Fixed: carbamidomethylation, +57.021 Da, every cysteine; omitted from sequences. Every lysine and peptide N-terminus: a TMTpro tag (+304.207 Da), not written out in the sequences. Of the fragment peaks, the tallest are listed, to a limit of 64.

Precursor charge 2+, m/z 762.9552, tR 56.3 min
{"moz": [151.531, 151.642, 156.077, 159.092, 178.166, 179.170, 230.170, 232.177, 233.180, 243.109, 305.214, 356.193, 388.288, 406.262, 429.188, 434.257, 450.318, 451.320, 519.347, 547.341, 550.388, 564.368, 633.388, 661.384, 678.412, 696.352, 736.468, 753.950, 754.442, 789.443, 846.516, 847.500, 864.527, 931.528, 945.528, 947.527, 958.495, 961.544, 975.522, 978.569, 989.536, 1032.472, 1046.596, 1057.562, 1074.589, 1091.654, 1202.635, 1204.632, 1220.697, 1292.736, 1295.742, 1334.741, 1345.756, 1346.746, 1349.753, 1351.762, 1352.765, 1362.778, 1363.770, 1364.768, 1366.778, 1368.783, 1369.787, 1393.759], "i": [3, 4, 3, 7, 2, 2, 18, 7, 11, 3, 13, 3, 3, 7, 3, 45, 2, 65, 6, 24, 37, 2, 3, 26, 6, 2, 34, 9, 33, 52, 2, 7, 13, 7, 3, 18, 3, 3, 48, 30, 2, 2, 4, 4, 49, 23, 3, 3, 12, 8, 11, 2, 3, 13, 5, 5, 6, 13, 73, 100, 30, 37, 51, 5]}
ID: EINQWVK
Match confidence: confident, 99%
Monoisotopic mass: 1523.8957 Da; Precursor mass error: +0.1 ppm; Share of listed intensity explained: 56%; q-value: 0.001; Measured neutral mass: 1523.896 Da
Marked peaks: y1 at 451.320, y2 at 550.388, y3 at 736.468, y4 at 864.527, y5 at 978.569, y6 at 1091.654, b1 at 434.257, b2 at 547.341, b3 at 661.384, b4 at 789.443, b5 at 975.522, b6 at 1074.589, y4-H2O at 846.516, y4-NH3 at 847.500, y5-NH3 at 961.544, b5-NH3 at 958.495, b6-NH3 at 1057.562, a1 at 406.262, a2 at 519.347, a3 at 633.388, a5 at 947.527, a6 at 1046.596, parent-H2O(2+) at 753.950, parent-NH3(2+) at 754.442, internal-NQ at 243.109, internal-INQ at 356.193, internal-NQW at 429.188, W immonium at 159.092, whole tag at 305.214

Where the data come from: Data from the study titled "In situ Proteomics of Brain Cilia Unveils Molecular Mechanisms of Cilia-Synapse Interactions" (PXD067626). Biological source: Mus musculus. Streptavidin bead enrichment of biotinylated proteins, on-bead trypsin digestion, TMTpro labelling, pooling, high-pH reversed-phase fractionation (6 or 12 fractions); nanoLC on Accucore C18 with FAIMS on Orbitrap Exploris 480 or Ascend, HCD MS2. Sample conditions: extract: streptavidin-enriched biotinylated proteins; fraction: fraction 8. The protein sample was treated with trypsin for digestion. Fragmentation = HCD.